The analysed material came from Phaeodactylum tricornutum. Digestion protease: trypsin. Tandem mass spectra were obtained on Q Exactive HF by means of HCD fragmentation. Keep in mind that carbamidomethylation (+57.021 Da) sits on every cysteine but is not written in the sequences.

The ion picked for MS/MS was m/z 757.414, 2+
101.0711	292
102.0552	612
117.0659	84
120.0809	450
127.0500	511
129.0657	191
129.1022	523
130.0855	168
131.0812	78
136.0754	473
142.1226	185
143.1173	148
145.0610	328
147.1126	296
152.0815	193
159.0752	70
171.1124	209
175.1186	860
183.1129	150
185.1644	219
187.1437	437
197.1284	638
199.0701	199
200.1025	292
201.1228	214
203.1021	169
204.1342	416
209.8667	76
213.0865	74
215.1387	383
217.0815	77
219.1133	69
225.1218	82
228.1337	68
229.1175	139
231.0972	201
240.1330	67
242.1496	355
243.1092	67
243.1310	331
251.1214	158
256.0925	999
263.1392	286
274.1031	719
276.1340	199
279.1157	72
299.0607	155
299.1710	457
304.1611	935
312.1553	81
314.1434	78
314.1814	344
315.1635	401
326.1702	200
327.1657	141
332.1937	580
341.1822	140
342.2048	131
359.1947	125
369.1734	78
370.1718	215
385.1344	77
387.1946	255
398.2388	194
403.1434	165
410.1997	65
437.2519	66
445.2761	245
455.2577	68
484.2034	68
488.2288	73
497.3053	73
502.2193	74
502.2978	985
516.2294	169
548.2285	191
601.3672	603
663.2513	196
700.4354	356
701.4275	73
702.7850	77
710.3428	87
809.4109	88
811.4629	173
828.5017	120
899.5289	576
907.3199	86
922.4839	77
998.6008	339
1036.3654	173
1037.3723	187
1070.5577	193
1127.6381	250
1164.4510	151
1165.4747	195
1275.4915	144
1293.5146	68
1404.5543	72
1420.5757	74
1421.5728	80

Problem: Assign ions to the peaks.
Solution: {"256.0925": "b3-H2O", "502.2978": "y5", "274.1031": "b3", "102.0552": "imm(E)", "601.3672": "y6", "332.1937": "y3", "899.5289": "y9", "129.1022": "y1-H2O", "127.0500": "b2-H2O", "299.1710": "int VAQ", "204.1342": "y2", "315.1635": "y3-NH3", "700.4354": "y7", "314.1814": "y3-H2O", "998.6008": "y10", "145.0610": "b2", "147.1126": "y1", "101.0711": "imm(Q)", "1127.6381": "y11", "445.2761": "y4", "398.2388": "int VAQV", "811.4629": "y8-NH3", "516.2294": "b5", "130.0855": "y1-NH3", "342.2048": "y7-NH3²⁺", "828.5017": "y8", "117.0659": "a2", "369.1734": "b4-H2O"}

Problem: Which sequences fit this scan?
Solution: GSEIEVAQVVGIQGK (confidence 99%)

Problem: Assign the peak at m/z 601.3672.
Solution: m/z 601.3672 is identified as y6, representing the last 6 residues (VGIQGK), charge 1+.

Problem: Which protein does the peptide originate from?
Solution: Proteasome alpha 1 subunit (PHATRDRAFT_53939, B7FRJ8), residues 209 to 223.